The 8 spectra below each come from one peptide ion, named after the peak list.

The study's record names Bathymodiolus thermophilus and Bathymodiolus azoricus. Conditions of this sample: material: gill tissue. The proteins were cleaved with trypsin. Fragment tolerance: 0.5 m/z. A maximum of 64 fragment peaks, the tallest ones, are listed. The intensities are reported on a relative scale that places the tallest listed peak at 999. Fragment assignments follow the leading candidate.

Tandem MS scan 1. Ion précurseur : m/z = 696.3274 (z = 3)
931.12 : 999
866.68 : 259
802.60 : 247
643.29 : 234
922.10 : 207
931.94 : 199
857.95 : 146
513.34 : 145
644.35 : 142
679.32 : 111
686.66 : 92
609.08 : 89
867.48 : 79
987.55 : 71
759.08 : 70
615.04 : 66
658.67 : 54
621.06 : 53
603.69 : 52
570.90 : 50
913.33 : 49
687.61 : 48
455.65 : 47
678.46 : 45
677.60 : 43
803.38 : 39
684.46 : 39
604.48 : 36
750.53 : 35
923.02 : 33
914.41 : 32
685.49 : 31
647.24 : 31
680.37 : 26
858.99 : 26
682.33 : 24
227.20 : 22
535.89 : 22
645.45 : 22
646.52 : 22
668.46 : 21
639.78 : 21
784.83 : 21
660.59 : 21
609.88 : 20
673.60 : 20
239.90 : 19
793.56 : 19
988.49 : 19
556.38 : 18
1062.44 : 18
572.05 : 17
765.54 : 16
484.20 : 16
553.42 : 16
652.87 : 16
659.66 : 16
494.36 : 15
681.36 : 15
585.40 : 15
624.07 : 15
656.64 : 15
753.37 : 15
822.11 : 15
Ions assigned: 513.34 -> y8²⁺ | 570.90 -> y9²⁺ | 759.08 -> y12²⁺ | 802.60 -> y13²⁺ | 866.68 -> y14²⁺ | 931.12 -> y15²⁺ | 987.55 -> y16²⁺ | 227.20 -> b2 | 922.10 -> y15-H2O²⁺ | 682.33 -> b6-NH3
Best match: LLEQSQTFDDRFESTDR - secure, 99%
Modified residues: none
Formula: C88H135N25O34
Precursor mass error: +0.0 ppm
Intensity explained: 47%
Stretches of unproven order: Q6-F8, D10-R17

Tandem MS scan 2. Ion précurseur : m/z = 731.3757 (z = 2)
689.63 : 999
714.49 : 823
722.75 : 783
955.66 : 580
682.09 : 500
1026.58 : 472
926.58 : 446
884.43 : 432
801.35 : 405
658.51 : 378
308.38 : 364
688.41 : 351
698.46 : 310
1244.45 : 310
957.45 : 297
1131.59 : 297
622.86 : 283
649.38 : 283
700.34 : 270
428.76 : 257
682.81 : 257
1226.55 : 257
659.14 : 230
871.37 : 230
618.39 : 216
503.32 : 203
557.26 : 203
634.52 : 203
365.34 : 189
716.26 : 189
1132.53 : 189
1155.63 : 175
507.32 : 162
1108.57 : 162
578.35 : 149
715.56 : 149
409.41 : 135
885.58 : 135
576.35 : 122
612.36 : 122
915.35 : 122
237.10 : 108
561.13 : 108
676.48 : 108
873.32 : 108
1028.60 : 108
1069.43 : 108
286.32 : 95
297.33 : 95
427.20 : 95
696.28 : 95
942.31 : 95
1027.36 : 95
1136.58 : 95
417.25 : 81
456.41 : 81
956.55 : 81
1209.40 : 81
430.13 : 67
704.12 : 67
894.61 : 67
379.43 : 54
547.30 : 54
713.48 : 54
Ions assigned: 547.30 -> y5 | 618.39 -> y6 | 884.43 -> y8 | 955.66 -> y9 | 1026.58 -> y10 | 682.09 -> y13²⁺ | 237.10 -> b2 | 308.38 -> b3 | 507.32 -> b5 | 578.35 -> b6 | 915.35 -> b9 | 1131.59 -> b11 | 1244.45 -> b12 | 658.51 -> b13²⁺ | 1136.58 -> y11-H2O | 1226.55 -> b12-H2O | 722.75 -> parent-H2O²⁺ | 885.58 -> y8 M+1 | 956.55 -> y9 M+1 | 1132.53 -> b11 M+1
Best match: VHAQAAHEASEIAK - secure, 99%
Modified residues: none
Formula: C62H100N20O21
Precursor mass error: -0.2 ppm
Intensity explained: 39%
Stretches of unproven order: H7-E8, S10-E11

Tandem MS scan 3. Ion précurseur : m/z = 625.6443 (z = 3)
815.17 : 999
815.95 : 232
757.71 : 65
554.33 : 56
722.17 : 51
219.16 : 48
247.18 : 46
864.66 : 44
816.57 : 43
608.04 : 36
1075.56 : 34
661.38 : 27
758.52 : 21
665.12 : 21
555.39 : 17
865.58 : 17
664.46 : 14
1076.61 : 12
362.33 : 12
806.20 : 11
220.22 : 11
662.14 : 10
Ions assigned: 554.33 -> y4 | 608.04 -> y11²⁺ | 722.17 -> y13²⁺ | 757.71 -> y14²⁺ | 815.17 -> y15²⁺ | 864.66 -> y16²⁺ | 247.18 -> b2 | 219.16 -> a2 | 555.39 -> y4 M+1
Best match: FVDADIGSSVSKDPYFK - probable, 90%
Modified residues: none
Formula: C86H127N19O28
Precursor mass error: +0.7 ppm
Intensity explained: 75%
Stretches of unproven order: D5-I6, G7-D13, P14-K17

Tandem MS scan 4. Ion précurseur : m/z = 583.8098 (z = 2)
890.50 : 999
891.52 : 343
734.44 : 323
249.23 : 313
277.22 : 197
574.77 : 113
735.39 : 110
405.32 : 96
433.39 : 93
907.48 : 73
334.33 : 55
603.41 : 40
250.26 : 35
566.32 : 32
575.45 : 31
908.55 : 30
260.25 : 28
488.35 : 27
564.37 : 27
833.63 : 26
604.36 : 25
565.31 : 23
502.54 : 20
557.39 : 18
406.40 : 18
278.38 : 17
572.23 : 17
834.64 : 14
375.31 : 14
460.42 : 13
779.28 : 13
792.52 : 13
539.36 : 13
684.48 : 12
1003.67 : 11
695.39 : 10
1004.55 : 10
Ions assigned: 260.25 -> y2 | 375.31 -> y3 | 488.35 -> y4 | 603.41 -> y5 | 734.44 -> y6 | 833.63 -> y7 | 890.50 -> y8 | 502.54 -> y9²⁺ | 277.22 -> b2 | 334.33 -> b3 | 433.39 -> b4 | 564.37 -> b5 | 907.48 -> b8 | 249.23 -> a2 | 405.32 -> a4 | 574.77 -> parent-H2O²⁺ | 735.39 -> y6 M+1 | 834.64 -> y7 M+1 | 891.52 -> y8 M+1 | 908.55 -> b8 M+1
Best match: YIGVMDLDIK - secure, 99%
Modified residues: none
Formula: C53H87N11O16S
Precursor mass error: -0.2 ppm
Intensity explained: 90%
Stretches of unproven order: I9-K10

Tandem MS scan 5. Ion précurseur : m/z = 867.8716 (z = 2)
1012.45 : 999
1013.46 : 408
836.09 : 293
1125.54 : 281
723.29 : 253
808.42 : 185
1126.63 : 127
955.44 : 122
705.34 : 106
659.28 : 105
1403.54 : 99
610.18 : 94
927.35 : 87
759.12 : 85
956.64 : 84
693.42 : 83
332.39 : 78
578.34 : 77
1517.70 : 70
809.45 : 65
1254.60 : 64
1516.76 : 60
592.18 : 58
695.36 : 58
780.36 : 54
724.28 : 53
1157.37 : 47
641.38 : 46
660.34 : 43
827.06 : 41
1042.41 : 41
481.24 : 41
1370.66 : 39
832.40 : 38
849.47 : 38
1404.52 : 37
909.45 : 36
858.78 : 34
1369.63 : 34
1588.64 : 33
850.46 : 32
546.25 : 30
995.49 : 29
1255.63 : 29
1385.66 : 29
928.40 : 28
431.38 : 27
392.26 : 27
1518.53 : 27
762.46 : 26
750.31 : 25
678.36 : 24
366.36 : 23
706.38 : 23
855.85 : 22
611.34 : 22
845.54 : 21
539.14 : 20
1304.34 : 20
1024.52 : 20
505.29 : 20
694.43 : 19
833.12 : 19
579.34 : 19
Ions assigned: 431.38 -> y4 | 578.34 -> y5 | 693.42 -> y6 | 808.42 -> y7 | 955.44 -> y8 | 1012.45 -> y9 | 1125.54 -> y10 | 1254.60 -> y11 | 1369.63 -> y12 | 1516.76 -> y13 | 759.12 -> y13²⁺ | 832.40 -> y14²⁺ | 481.24 -> b4 | 610.18 -> b5 | 723.29 -> b6 | 780.36 -> b7 | 927.35 -> b8 | 1042.41 -> b9 | 1157.37 -> b10 | 1304.34 -> b11 | 1403.54 -> b12 | 1517.70 -> b13 | 1588.64 -> b14 | 995.49 -> y9-NH3 | 592.18 -> b5-H2O | 705.34 -> b6-H2O | 909.45 -> b8-H2O | 1024.52 -> b9-H2O | 1385.66 -> b12-H2O | 695.36 -> a6 | 579.34 -> y5 M+1 | 611.34 -> b5 M+1 | 694.43 -> y6 M+1 | 706.38 -> b6-H2O M+1 | 724.28 -> b6 M+1 | 809.45 -> y7 M+1 | 928.40 -> b8 M+1 | 1013.46 -> y9 M+1 | 1126.63 -> y10 M+1 | 1255.63 -> y11 M+1 | 1404.52 -> b12 M+1 | 1518.53 -> b13 M+1
Best match: AM(+15.99)M(+15.99)DEIGFDDFVNAK - secure, 99%
Modified residues: oxidation on M2 and oxidation on M3
Formula: C74H111N17O27S2
Precursor mass error: +0.6 ppm
Intensity explained: 79%
Stretches of unproven order: none

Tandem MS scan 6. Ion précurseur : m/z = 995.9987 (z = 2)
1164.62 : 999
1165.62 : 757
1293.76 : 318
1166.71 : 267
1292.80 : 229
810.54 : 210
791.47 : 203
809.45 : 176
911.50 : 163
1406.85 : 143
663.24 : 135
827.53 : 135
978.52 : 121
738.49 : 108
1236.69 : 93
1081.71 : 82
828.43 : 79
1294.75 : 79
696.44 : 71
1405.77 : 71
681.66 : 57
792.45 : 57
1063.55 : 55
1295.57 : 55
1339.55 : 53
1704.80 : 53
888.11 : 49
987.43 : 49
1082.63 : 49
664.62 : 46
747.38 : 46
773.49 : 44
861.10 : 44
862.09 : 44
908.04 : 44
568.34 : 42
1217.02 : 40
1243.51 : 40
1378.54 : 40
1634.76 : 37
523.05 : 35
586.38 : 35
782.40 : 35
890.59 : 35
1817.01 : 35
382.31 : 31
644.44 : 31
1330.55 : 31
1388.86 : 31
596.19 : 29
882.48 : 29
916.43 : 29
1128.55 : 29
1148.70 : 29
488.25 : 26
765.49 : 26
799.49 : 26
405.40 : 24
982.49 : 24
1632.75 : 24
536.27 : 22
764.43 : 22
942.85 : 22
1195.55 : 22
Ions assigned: 696.44 -> y6 | 911.50 -> y8 | 1164.62 -> y11 | 1292.80 -> y13 | 1405.77 -> y14 | 586.38 -> b5 | 827.53 -> b8 | 1632.75 -> b16 | 1817.01 -> b18 | 908.04 -> y17-H2O²⁺ | 568.34 -> b5-H2O | 738.49 -> b7-H2O | 809.45 -> b8-H2O | 1063.55 -> b11-NH3 | 799.49 -> a8 | 828.43 -> b8 M+1 | 1165.62 -> y11 M+1
Best match: GTTYYLGAPGVSQSSYALR - probable, 90%
Modified residues: none
Formula: C89H135N23O29
Precursor mass error: +1.6 ppm
Intensity explained: 50%
Stretches of unproven order: G1-Y5, G7-A8, P9-V11, S12-Q13, S14-Y16, A17-L18

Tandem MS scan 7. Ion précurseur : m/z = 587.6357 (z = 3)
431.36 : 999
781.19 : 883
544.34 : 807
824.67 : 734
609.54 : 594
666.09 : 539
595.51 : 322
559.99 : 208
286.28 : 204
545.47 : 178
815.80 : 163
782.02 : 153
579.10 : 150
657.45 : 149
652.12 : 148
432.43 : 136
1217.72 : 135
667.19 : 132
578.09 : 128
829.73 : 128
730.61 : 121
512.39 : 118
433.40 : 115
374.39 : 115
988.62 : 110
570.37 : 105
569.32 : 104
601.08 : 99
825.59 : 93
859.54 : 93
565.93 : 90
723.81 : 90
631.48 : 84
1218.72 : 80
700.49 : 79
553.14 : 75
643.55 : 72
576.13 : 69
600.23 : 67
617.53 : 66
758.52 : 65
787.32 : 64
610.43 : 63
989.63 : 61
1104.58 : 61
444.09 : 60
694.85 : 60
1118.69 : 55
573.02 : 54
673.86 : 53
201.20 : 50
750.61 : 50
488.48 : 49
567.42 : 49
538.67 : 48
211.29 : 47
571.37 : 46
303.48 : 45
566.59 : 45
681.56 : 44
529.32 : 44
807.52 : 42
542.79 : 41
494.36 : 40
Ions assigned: 303.48 -> y2 | 374.39 -> y3 | 431.36 -> y4 | 544.34 -> y5 | 643.55 -> y6 | 758.52 -> y7 | 444.09 -> y8²⁺ | 565.93 -> y10²⁺ | 723.81 -> y13²⁺ | 781.19 -> y14²⁺ | 824.67 -> y15²⁺ | 201.20 -> b2 | 631.48 -> b6 | 1118.69 -> b10 | 559.99 -> b10²⁺ | 1217.72 -> b11 | 609.54 -> b11²⁺ | 666.09 -> b12²⁺ | 286.28 -> y2-NH3 | 432.43 -> y4 M+1 | 545.47 -> y5 M+1 | 1218.72 -> b11 M+1
Best match: ISDNSNPFKDVIGAQR - secure, 99%
Modified residues: none
Formula: C75H121N23O26
Precursor mass error: -0.0 ppm
Intensity explained: 62%
Stretches of unproven order: N4-N6, P7-F8, Q15-R16

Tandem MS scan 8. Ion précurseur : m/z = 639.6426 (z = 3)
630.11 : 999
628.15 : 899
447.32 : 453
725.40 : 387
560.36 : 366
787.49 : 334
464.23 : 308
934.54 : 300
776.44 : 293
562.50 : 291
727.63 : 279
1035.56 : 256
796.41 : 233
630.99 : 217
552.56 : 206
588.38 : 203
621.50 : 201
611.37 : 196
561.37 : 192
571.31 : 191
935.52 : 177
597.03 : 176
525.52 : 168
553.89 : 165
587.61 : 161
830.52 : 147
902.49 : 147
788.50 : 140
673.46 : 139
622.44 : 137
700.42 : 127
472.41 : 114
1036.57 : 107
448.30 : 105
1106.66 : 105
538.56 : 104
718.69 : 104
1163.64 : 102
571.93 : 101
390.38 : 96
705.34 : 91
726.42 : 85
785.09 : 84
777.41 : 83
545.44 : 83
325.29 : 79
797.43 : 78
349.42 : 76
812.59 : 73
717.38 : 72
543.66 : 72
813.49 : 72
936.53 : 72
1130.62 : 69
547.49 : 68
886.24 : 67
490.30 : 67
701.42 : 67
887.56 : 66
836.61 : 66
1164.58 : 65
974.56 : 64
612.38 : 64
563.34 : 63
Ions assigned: 464.23 -> y4 | 611.37 -> y5 | 725.40 -> y6 | 796.41 -> y7 | 472.41 -> y8²⁺ | 571.31 -> y10²⁺ | 705.34 -> b6 | 776.44 -> b7 | 974.56 -> b9 | 597.03 -> b11²⁺ | 727.63 -> b13²⁺ | 785.09 -> b14²⁺ | 562.50 -> y10-H2O²⁺ | 836.61 -> y15-H2O²⁺ | 552.56 -> b10-H2O²⁺ | 612.38 -> y5 M+1 | 726.42 -> y6 M+1 | 777.41 -> b7 M+1 | 797.43 -> y7 M+1
Best match: KVTFDNAPTFANFDSSR - secure, 99%
Modified residues: none
Formula: C85H125N23O28
Precursor mass error: -0.2 ppm
Intensity explained: 29%
Stretches of unproven order: K1-N6, P8-T9, S15-R17